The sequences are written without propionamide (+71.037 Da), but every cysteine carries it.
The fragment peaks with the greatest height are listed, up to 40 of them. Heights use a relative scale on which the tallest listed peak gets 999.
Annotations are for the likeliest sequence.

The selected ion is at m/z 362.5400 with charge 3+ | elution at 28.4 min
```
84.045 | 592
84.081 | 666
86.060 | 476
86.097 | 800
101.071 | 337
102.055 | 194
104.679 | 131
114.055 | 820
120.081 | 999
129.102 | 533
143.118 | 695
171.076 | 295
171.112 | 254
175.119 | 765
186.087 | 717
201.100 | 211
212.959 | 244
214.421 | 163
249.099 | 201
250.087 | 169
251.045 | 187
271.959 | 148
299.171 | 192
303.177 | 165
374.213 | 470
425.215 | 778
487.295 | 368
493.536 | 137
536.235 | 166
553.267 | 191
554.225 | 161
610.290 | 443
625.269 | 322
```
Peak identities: y_1 +R = 175.119, y_2 +Q = 303.177, y_3 +A = 374.213, y_4 +L = 487.295, b_2 +GL = 171.112, b_3 +Q = 299.171, a_2 = 143.118, imm(Q-17) = 84.045, imm(L/I) = 86.097, imm(Q) = 101.071
First choice: GLQATQLAQR
Chance of being right: 99%
Other possibilities: -
Molecular formula: C45H80N16O15; Calculated mass: 1084.5989 Da; Cleavages seen: 6 of 9; Protein: Thiosulfate sulfurtransferase like domain containing 1 (TSTD1, F1MW03); Taxon: Bos taurus; Precursor neutral mass: 1084.598 Da

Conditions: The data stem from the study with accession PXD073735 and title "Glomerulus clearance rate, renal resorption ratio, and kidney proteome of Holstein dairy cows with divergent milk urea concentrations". Sampled organism(s): Bos taurus. Sample details: strain: German Holstein; material: kidney cortex and medulla; medium: total mixed ration, 15% crude protein. enzyme=trypsin. The instrument used was Q Exactive HF.